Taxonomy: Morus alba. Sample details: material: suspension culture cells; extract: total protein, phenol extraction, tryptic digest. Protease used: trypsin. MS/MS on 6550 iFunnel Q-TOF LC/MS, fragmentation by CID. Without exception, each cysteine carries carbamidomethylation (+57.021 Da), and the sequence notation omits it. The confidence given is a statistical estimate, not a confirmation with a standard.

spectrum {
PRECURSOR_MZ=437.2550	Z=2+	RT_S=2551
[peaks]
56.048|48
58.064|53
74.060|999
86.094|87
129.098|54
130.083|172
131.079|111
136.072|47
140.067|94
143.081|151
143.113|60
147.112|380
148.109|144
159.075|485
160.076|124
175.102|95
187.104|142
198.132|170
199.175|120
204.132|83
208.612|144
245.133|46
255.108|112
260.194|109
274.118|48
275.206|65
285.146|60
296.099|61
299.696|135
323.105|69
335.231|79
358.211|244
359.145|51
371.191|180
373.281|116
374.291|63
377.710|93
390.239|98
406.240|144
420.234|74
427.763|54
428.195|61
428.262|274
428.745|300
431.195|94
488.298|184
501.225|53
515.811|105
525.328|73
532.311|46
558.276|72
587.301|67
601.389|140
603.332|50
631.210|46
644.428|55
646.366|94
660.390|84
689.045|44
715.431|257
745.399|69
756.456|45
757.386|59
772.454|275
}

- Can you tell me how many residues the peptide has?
  The peptide has 8 residues.

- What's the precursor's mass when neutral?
  872.495 Da [(m/z − 1.00728) × 2].

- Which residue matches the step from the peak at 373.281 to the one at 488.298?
  Difference 115.017, in line with aspartate (D) (residue mass 115.027).

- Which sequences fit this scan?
  - TGNLDLLK	99%

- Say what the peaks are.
  147.112 (y1); 260.194 (y2); 373.281 (y3); 488.298 (y4); 601.389 (y5); 715.431 (y6); 772.454 (y7); 159.075 (b2); 501.225 (b5); 255.108 (b3-H2O); 74.060 (a1); 131.079 (a2); 428.745 (parent-NH3 2+); 86.094 (L/I immonium); 160.076 (b2 isotope)